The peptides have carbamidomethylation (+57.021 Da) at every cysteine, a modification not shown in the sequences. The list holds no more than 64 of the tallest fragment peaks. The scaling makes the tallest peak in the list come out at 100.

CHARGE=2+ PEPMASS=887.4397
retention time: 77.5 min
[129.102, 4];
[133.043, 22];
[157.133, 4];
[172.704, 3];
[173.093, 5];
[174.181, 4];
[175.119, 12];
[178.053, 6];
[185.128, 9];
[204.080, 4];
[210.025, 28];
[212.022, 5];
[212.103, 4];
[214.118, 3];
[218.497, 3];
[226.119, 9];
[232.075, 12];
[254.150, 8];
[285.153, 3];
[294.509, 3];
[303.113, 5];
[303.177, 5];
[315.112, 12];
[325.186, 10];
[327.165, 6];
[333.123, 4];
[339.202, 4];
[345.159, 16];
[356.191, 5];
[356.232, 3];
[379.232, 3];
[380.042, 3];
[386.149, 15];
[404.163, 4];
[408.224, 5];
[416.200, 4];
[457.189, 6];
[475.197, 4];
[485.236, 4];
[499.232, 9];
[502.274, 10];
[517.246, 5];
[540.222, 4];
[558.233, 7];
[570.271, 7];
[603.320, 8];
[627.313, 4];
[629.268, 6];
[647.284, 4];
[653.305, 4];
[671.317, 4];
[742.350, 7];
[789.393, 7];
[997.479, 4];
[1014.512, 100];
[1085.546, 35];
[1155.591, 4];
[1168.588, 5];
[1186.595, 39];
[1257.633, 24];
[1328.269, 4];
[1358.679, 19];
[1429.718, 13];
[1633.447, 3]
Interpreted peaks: 133.04 [C(cam) immonium]; 157.13 [a2]; 173.09 [int. AT]; 175.12 [y1]; 185.13 [b2]; 204.08 [int. AC-CO]; 226.12 [int. PQ]; 232.08 [int. AC]; 303.11 [int. ACA]; 303.18 [y2]; 315.11 [int. CAT-H2O]; 333.12 [int. CAT]; 345.16 [b3]; 404.16 [int. ACAT]; 416.20 [b4]; 499.23 [b5-H2O]; 502.27 [y4]; 517.25 [b5]; 570.27 [b6-H2O]; 603.32 [y5]; 671.32 [b7-H2O]; 742.35 [b8-H2O]; 789.39 [y6]; 997.48 [y8-NH3]; 1014.51 [y8]; 1085.55 [y9]; 1168.59 [y10-H2O]; 1186.60 [y10]; 1257.63 [y11]; 1358.68 [y12]; 1429.72 [y13]
Potential peptides:
* IACATATAPQWTAQQR (99%)
PTMs: only the fixed ones
Formula: C75H120N24O24S
Calculated monoisotopic mass: 1772.8628 Da
Cleavages seen: 12 of 15
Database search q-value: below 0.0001
Protein match: Uncharacterized protein (LtaPh_3432800, A0A640KTP6)
Taxon: Leishmania tarentolae
Residues whose order the peaks leave open: I1-A2, P9-Q10, A13-Q14

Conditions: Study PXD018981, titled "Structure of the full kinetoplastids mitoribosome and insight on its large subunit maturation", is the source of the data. The study covers Leishmania tarentolae and Trypanosoma cruzi cruzi. Protein cleavage by trypsin. Mass spectrometer: Q Exactive. Fragmentation method: HCD.